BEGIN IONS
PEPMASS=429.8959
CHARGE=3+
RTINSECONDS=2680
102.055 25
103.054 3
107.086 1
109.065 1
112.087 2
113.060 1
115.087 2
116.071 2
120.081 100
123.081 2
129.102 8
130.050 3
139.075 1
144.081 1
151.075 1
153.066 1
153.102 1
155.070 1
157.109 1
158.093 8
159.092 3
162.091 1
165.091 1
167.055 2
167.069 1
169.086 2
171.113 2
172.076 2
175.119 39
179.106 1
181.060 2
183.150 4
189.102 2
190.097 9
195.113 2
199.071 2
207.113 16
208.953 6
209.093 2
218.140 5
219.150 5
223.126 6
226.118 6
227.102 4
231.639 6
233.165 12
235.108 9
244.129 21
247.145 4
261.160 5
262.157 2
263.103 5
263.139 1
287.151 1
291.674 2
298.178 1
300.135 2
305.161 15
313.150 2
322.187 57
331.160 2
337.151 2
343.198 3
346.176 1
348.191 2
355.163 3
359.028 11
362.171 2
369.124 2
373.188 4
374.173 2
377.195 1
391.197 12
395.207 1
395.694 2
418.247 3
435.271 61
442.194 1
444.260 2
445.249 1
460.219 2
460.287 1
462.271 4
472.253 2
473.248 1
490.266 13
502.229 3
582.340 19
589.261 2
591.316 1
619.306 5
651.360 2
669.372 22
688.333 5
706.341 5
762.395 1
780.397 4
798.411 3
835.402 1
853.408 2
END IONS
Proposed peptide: KDFVESFIFR
ID confidence: confident, 99%
Formula: C62H90N14O16
Bonds covered: 8 of 9
Protein: Albumin 2-like (LOC106570911, A0A1S3M7K5)
Protein positions: 148-157
Observed mass: 1286.666 Da
Ion assignments:
- E immonium, 102.055
- R-NH3 immonium, 112.087
- F immonium, 120.081
- y1-H2O, 157.109
- y1-NH3, 158.093
- y1, 175.119
- internal-SF-CO, 207.113
- y3^2, 218.140
- internal-FV-CO, 219.150
- b2-H2O, 226.118
- b2-NH3, 227.102
- internal-FI-CO, 233.165
- internal-SF, 235.108
- b2, 244.129
- internal-FV, 247.145
- internal-FI, 261.160
- internal-DF, 263.103
- y4^2, 291.674
- y2-NH3, 305.161
- y2, 322.187
- internal-SFI, 348.191
- internal-DFV, 362.171
- b3-H2O, 373.188
- b3-NH3, 374.173
- b3, 391.197
- y3-NH3, 418.247
- y3, 435.271
- a4, 462.271
- b4-H2O, 472.253
- b4, 490.266
- y4, 582.340
- a5, 591.316
- b5, 619.306
- y5-H2O, 651.360
- y5, 669.372
- b6-H2O, 688.333
- b6, 706.341
- y6-H2O, 780.397
- y6, 798.411
- b7-H2O, 835.402
- b7, 853.408

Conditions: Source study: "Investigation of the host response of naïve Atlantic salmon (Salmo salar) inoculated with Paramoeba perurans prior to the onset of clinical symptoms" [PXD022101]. Organism(s): Salmo salar. Conditions of this sample: material: blood serum. Proteins were proteolysed with trypsin. Fragmentation: HCD; instrument: Q Exactive.